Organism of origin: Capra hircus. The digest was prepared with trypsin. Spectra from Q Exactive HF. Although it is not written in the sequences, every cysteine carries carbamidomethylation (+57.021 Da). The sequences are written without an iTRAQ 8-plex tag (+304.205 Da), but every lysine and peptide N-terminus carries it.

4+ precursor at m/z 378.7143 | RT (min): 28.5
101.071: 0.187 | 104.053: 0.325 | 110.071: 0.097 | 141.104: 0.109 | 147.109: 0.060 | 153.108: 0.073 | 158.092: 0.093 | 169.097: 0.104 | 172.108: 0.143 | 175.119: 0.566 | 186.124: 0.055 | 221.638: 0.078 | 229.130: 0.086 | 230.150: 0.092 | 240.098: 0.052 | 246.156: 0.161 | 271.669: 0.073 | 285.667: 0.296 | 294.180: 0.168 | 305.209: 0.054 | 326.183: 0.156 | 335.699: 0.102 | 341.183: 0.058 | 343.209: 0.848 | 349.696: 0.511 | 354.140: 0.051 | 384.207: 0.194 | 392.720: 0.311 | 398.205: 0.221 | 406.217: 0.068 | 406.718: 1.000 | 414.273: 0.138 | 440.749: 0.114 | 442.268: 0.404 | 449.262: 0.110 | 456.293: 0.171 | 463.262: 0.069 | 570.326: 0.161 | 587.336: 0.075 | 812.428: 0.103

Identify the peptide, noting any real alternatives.
HQQNIMIPAR (prob. 0.99)

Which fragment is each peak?
b4++ 406.72
y3+ 343.21
y1+ 175.12
b3++ 349.70
b1+ 442.27
immonium M 104.05
b2++ 285.67
b4-NH3++ 398.21
immonium Q 101.07
y4+ 456.29
y2+ 246.16
b2+ 570.33
y3-NH3+ 326.18
y3++ 172.11
a1+ 414.27
int(PA) 169.10
b4+ 812.43
immonium H 110.07
y1-NH3+ 158.09
y2-NH3+ 229.13
b1++ 221.64
y5+ 587.34
b5++ 463.26
b3-NH3++ 341.18
intact tag 305.21